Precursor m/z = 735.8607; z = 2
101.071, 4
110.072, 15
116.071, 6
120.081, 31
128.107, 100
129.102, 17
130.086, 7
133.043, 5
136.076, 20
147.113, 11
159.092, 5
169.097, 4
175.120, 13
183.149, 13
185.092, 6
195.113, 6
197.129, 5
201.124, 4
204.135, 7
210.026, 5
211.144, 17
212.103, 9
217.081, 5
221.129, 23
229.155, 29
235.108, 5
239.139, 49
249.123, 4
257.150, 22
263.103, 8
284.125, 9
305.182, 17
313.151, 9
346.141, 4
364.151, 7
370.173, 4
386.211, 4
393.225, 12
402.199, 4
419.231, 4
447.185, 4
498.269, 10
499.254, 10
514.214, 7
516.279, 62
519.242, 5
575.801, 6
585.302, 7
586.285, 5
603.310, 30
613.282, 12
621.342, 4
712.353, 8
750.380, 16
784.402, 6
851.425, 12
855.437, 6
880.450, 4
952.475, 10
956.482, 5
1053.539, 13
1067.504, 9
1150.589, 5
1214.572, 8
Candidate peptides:
* (ac)-LTFDTTFSPNTGK: 0.99
Modified residues: acetylation on the N-terminus
Formula: C66H99N15O23
Mass error: +2.1 ppm
Share of listed intensity explained: 71%
Bond coverage: 10 of 12
Protein match: Non-selective voltage-gated ion channel VDAC2 (VDAC2, P45880)
Species: Homo sapiens
Measured neutral mass: 1469.707 Da
Ion assignments: immonium F 120.081, a1 128.107, y1-H2O 129.102, y1-NH3 130.086, y1 147.113, int. SP 185.092, y2 204.135, int. PN 212.103, int. DT 217.081, int. TF-CO 221.129, a2 229.155, int. FS 235.108, b2-H2O 239.139, int. TF 249.123, b2 257.150, int. FD 263.103, y3 305.182, int. PNT 313.151, int. TFD-H2O 346.141, int. TFD 364.151, int. PNTG 370.173, b3-H2O 386.211, y4-NH3 402.199, y5-H2O 498.269, y5-NH3 499.254, y5 516.279, b4 519.242, y6-H2O 585.302, y6-NH3 586.285, y6 603.310, y7 750.380, y8 851.425, y9 952.475, y10 1067.504, y11 1214.572

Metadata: Taxon: Homo sapiens. Recorded for this sample: material: ejaculated spermatozoa. The peptides result from digestion with trypsin. Fragmentation was done with HCD.